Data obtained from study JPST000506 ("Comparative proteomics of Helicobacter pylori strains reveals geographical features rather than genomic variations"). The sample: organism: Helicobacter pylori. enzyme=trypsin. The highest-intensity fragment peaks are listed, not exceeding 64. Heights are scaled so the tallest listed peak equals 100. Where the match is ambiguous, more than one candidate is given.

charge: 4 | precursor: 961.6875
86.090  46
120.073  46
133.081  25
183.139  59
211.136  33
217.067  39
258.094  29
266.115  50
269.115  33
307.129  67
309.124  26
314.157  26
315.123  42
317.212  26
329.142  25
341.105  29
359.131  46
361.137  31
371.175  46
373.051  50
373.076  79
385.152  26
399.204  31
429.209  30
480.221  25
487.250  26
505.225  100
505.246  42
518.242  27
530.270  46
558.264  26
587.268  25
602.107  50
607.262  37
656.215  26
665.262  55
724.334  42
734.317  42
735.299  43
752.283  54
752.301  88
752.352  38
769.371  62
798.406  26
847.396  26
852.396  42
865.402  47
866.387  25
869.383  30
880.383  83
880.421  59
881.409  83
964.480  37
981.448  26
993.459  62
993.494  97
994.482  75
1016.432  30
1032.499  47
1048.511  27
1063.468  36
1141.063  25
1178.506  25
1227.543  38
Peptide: (-17.03)-QLFWGHQIPVFTC(+57.02)ENNHQFVSLDTPLSC(+57.02)PTC(+57.02)K, 0.90
Error: -11.3 ppm
Cleavages seen: 9 of 31
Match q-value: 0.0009
From protein: Valine--tRNA ligase (valS, P56000)
Position in protein: 410-441
Species: Helicobacter pylori
Order taken from the database: Q1-W4, G5-H6, P9-L22, D23-P25, P29-K32
Marked peaks: 505.25 y4, 665.26 y5, 752.30 y6, 865.40 y7, 1178.51 y10, 558.26 b4, 752.35 b6, 880.42 b7, 993.49 b8, 847.40 y7-H2O, 993.46 y17-H2O^2+, 734.32 PVFTC(+57.02)E internal